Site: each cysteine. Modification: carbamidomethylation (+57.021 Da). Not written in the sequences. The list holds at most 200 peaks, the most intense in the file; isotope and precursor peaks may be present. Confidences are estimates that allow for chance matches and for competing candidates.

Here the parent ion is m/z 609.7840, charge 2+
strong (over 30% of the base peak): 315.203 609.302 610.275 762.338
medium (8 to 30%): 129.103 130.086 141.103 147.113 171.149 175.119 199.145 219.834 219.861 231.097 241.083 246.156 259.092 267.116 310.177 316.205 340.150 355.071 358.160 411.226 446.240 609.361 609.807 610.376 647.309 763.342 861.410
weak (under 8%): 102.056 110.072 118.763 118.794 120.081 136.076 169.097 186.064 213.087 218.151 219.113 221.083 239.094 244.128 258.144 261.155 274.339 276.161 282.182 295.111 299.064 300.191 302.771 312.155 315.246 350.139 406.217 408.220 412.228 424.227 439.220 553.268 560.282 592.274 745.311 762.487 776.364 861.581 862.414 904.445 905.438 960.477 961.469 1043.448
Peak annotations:
147.113	y1 +K
446.240	y4 +GNQ
560.282	y5 +N
647.309	y6 +S
762.338	y7 +D
861.410	y8 +V
960.477	y9 +V
259.092	b2 +EE
358.160	b3 +V
129.103	y1-H2O
130.086	y1-NH3
258.144	y2-NH3
745.311	y7-NH3
241.083	b2-H2O
340.150	b3-H2O
439.220	b4-H2O
102.056	a1
231.097	a2
763.342	y7 M+1
862.414	y8 M+1
Best match: EEVVDSNGNQK (prob. 99%)
PTMs: none
Chemical formula: C48H79N15O22
Theoretical neutral mass: 1217.5524 Da
Precursor mass error: +0.9 ppm
Share of listed intensity explained: 31%
Backbone bonds with an ion: 7 of 10
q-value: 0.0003
Source protein: RE73736p (spoon, Q7KVW1)
Residues: 264-274
Species: Drosophila melanogaster
Neutral mass: 1217.553 Da

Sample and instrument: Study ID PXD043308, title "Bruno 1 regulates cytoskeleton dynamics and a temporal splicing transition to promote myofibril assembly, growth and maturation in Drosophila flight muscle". Sample organism: Drosophila melanogaster. The digesting enzyme was trypsin. Fragmentation by HCD; spectra measured on Q Exactive HF.